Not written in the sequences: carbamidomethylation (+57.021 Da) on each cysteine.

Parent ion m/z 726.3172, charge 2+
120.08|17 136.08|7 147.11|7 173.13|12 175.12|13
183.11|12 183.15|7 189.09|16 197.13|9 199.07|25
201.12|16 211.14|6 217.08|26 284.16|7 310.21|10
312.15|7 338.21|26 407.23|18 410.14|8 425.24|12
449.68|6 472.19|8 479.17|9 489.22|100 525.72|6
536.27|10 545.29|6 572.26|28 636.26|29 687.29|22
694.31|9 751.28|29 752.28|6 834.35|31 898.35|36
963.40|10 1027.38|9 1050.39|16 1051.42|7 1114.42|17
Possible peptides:
1. [Gln->pyro-Glu]-QIISEFDM[Oxidation]PGCR, 99%
PTMs: cyclisation to pyroglutamate on the N-terminus and oxidation on M8
Mass error: -1.5 ppm
Intensity explained: 85%
Backbone bonds with an ion: 7 of 11
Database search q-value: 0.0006
Organism: Dictyostelium discoideum
Precursor neutral mass: 1450.620 Da
Order taken from the database: Q1-I3, P9-C11
Peaks accounted for: 489.22 y4, 898.35 y7, 834.35 y7-CH4SO, 636.26 y5, 751.28 y6, 572.26 y5-CH4SO, 217.08 int. SE, 338.21 b3, 199.07 int. SE-H2O, 687.29 y6-CH4SO, 407.23 b4-H2O, 1114.42 y9, 120.08 imm. F, 201.12 int. IS, 189.09 int. SE-CO, 175.12 y1, 173.13 int. IS-CO, 183.11 int. IS-H2O, 425.24 b4, 310.21 a3, 536.27 b5-H2O, 963.40 y8-CH4SO, 197.13 a2, 694.31 precursor-CH4SO^2+, 479.17 int. SEFD, 410.14 int. FDM[Oxidation], 449.68 y7^2+

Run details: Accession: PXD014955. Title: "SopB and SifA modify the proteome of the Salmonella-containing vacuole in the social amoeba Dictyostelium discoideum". Organisms in this study: Dictyostelium discoideum and Salmonella enterica subsp. enterica serovar Typhimurium str. 14028S. Experimental condition: fraction: gel slice 4. The peptides result from digestion with trypsin. MS/MS on Q Exactive, fragmentation by HCD.